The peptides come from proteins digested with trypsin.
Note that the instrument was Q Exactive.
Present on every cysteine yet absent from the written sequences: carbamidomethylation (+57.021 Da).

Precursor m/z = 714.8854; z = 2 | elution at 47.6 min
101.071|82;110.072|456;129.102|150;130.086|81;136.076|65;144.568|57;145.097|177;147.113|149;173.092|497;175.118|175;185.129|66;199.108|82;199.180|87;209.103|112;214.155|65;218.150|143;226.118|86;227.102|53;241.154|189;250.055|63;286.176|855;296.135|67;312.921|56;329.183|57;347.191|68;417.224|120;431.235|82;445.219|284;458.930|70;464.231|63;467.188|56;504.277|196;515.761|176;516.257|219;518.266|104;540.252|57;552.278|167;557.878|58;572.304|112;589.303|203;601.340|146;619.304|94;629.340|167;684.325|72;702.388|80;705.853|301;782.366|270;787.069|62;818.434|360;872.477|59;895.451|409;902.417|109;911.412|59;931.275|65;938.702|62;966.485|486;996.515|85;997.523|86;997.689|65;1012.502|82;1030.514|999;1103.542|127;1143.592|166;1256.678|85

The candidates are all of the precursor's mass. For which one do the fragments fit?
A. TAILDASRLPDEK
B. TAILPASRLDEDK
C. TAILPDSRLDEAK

TAILPDSRLDEAK, labeled C.

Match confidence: high, 99%
Interpreted peaks:
147.113: y_1
218.150: y_2
347.191: y_3
818.434: y_7
1030.514: y_9
515.761: y_9++
1143.592: y_10
572.304: y_10++
1256.678: y_11
173.092: b_2
286.176: b_3
129.102: y_1-H2O
130.086: y_1-NH3
329.183: y_3-H2O
1012.502: y_9-H2O
145.097: a_2
684.325: internal PDSRLD